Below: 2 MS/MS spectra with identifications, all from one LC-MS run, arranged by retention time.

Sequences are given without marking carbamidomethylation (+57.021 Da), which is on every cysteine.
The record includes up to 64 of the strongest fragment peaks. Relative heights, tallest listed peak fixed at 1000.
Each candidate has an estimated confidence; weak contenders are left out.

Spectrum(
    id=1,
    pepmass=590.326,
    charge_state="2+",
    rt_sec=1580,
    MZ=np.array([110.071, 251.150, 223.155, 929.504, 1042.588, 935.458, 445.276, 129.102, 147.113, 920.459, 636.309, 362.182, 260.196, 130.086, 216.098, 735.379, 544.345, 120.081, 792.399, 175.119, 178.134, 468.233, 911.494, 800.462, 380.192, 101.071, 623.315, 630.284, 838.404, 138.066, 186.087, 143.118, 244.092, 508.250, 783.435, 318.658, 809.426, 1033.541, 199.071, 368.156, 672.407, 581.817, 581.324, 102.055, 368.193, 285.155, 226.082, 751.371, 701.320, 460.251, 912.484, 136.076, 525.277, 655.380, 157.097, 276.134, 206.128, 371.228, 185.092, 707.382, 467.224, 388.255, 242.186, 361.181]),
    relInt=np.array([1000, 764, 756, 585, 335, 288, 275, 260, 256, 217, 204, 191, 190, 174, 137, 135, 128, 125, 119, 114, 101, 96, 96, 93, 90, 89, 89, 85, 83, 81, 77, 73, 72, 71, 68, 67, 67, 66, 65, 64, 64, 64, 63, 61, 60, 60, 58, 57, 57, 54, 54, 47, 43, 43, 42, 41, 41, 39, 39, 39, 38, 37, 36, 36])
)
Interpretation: HLEQQVGQLK, 0.99
Formula: C51H86N16O16 | Residues the ladder does not order: none
Peak identities: Imm-Q 101.071 | Imm-E 102.055 | Imm-H 110.071 | y(1)-H2O 129.102 | y(1)-NH3 130.086 | y(1) 147.113 | VG internal 157.097 | GQ internal 186.087 | a(2) 223.155 | y(2)-H2O 242.186 | b(2) 251.150 | y(2) 260.196 | QVG internal 285.155 | b(5)²⁺ 318.658 | b(3)-H2O 362.182 | b(6)²⁺ 368.193 | y(3)-NH3 371.228 | b(3) 380.192 | y(3) 388.255 | y(4) 445.276 | b(4) 508.250 | y(5) 544.345 | prec-H2O²⁺ 581.324 | prec-NH3²⁺ 581.817 | b(5) 636.309 | y(6)-NH3 655.380 | y(6) 672.407 | a(6) 707.382 | b(6) 735.379 | y(7)-NH3 783.435 | b(7) 792.399 | y(7) 800.462 | y(8)-H2O 911.494 | y(8)-NH3 912.484 | b(8) 920.459 | y(8) 929.504 | b(9) 1033.541 | y(9) 1042.588

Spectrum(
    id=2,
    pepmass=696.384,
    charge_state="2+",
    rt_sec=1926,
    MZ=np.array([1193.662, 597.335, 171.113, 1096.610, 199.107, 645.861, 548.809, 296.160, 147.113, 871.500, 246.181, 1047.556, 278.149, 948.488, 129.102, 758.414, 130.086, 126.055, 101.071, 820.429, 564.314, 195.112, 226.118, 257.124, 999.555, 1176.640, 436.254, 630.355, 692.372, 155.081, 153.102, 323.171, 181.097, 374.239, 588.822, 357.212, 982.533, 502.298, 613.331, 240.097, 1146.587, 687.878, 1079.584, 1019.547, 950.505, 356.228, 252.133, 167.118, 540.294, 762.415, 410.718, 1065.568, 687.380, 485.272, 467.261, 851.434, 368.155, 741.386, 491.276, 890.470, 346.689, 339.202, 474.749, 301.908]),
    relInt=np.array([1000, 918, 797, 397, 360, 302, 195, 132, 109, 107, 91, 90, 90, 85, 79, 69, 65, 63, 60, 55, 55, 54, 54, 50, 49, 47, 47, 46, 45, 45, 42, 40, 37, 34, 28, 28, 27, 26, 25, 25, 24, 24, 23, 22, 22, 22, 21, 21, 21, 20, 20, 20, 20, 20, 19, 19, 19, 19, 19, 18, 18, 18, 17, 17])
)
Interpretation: TPPPQLQQQQVK, 0.99
Formula: C61H102N18O19 | Residues the ladder does not order: none
Peak identities: Imm-Q 101.071 | y(1)-H2O 129.102 | y(1)-NH3 130.086 | y(1) 147.113 | PP-CO internal 167.118 | a(2) 171.113 | b(2)-H2O 181.097 | PP internal 195.112 | b(2) 199.107 | PQ internal 226.118 | y(2) 246.181 | QQ internal 257.124 | b(3)-H2O 278.149 | b(3) 296.160 | PPQ internal 323.171 | PQL internal 339.202 | y(3)-H2O 356.228 | y(3)-NH3 357.212 | y(3) 374.239 | y(7)²⁺ 436.254 | PQLQ internal 467.261 | y(4)-NH3 485.272 | y(4) 502.298 | y(9)-NH3²⁺ 540.294 | y(9)²⁺ 548.809 | PPQLQ internal 564.314 | y(10)-NH3²⁺ 588.822 | y(10)²⁺ 597.335 | y(5)-NH3 613.331 | y(5) 630.355 | y(11)²⁺ 645.861 | prec-H2O²⁺ 687.380 | prec-NH3²⁺ 687.878 | PPQLQQ internal 692.372 | y(6)-NH3 741.386 | y(6) 758.414 | b(7) 762.415 | y(7) 871.500 | b(8) 890.470 | y(8)-NH3 982.533 | y(8) 999.555 | y(9)-NH3 1079.584 | y(9) 1096.610 | b(10) 1146.587 | y(10)-NH3 1176.640 | y(10) 1193.662

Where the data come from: Species of origin: Homo sapiens. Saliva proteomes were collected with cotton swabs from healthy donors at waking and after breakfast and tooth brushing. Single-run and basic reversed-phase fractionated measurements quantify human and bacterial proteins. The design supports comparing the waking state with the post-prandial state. The sample: material: saliva; clinical group: healthy; fraction: 6. The technique used to fragment the peptides was HCD.